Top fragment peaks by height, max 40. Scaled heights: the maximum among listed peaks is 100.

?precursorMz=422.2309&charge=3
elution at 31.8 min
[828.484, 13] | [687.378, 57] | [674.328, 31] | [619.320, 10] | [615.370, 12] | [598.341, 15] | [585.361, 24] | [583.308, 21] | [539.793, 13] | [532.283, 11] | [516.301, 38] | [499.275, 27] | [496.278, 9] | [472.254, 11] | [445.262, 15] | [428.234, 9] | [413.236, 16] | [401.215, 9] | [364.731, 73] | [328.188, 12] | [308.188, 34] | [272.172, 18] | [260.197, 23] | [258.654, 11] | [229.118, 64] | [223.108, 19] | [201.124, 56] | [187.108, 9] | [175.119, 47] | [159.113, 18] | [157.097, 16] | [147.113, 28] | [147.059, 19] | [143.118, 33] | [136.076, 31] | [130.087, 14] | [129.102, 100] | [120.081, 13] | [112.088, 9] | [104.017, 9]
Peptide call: VSSYDKPVELK - firm, 99%
Modifications: none
Precursor error: -0.2 ppm
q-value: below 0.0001
Measured neutral mass: 1263.671 Da
Annotated peaks: {"147.11": "y1 +K", "260.20": "y2 +L", "585.36": "y5 +PVE", "828.48": "y7 +DK", "496.28": "y8++ +Y", "539.79": "y9++ +S", "583.31": "y10++ +S", "187.11": "b2 +VS", "129.10": "y1-H2O", "130.09": "y1-NH3", "159.11": "a2", "136.08": "imm(Y)"}

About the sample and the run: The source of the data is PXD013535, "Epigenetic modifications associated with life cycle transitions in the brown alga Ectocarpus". Species: Ectocarpus siliculosus. The proteins were cleaved with trypsin. Fragmentation by HCD; spectra measured on Q Exactive HF-X.